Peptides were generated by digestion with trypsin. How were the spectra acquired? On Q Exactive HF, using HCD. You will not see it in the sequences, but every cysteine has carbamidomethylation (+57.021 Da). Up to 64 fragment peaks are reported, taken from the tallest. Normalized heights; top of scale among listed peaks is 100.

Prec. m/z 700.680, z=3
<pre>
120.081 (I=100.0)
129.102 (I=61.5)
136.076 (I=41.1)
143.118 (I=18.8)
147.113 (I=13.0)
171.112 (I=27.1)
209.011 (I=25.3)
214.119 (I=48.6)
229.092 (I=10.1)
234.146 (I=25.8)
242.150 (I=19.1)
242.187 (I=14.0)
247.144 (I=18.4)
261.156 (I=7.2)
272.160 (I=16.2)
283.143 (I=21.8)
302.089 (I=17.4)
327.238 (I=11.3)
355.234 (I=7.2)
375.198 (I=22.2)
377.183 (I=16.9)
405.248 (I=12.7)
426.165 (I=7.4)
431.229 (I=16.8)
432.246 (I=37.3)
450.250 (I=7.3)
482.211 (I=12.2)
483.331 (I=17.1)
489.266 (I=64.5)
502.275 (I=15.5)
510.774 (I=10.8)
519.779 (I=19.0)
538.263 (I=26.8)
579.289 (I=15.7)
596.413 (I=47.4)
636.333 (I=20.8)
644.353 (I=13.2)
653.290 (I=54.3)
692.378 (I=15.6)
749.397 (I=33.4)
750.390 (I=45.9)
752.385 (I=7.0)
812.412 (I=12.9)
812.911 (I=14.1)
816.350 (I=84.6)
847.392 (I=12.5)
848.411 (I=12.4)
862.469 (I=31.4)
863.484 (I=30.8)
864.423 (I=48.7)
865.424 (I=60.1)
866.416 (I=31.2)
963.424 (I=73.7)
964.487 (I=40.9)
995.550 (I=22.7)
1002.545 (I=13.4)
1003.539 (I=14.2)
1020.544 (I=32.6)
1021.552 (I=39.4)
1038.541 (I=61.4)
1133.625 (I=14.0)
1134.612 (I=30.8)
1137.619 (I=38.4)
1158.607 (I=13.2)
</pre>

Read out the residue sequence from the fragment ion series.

Neutral mass 2099.018 Da (precursor m/z 700.680, 3+).

From a start of water plus a proton (19.018), the y ions read from the C-terminal end:
y1 147.113: +128.095 = K
y2 261.156: +114.043 = N
y3 375.198: +114.042 = N
y4 538.263: +163.065 = Y
y5 653.290: +115.027 = D
y6 816.350: +163.060 = Y
y7 963.424: +147.074 = F
MH+ minus the last y ion: 1136.60 = an unassigned stretch

Beginning at a proton (1.007), read the b ions from the N-terminus:
b2 171.112: +170.105 = a gap consistent with A + V, or G + L/I
b3 242.150: +71.038 = A
b4 355.234: +113.084 = L/I
b5 483.331: +128.097 = K
b6 596.413: +113.082 = L/I
b ion 1038.541: +442.128 = an unassigned stretch
b ion 1137.619: +99.078 = V

So far the sequence reads <gap 170.105>ALKL<gap 442.128>VFYDYNNK, with masses in place of the unread parts. Read L as L or I.

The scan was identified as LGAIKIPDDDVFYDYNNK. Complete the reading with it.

170.105: LG, 170.106 by calculation
442.128: PDDD, 442.134 by calculation
The peptide's calculated mass is 2099.021 Da.

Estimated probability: 99%
Explained peaks:
| m/z | ion |
|---|---|
| 120.08 | immonium F |
| 129.10 | y_1-18 |
| 136.08 | immonium Y |
| 143.12 | a_2 |
| 147.11 | y_1 |
| 171.11 | b_2 |
| 229.09 | internal NN |
| 242.15 | b_3 |
| 242.19 | internal IK |
| 247.14 | internal VF |
| 261.16 | y_2 |
| 327.24 | a_4 |
| 355.23 | b_4 |
| 375.20 | y_3 |
| 426.17 | internal FYD |
| 482.21 | y_7^2+ |
| 483.33 | b_5 |
| 510.77 | b_10-18^2+ |
| 519.78 | b_10^2+ |
| 538.26 | y_4 |
| 596.41 | b_6 |
| 653.29 | y_5 |
| 816.35 | y_6 |
| 963.42 | y_7 |
| 1020.54 | b_10-18 |
| 1021.55 | b_10-18 13C |
| 1038.54 | b_10 |
| 1137.62 | b_11 |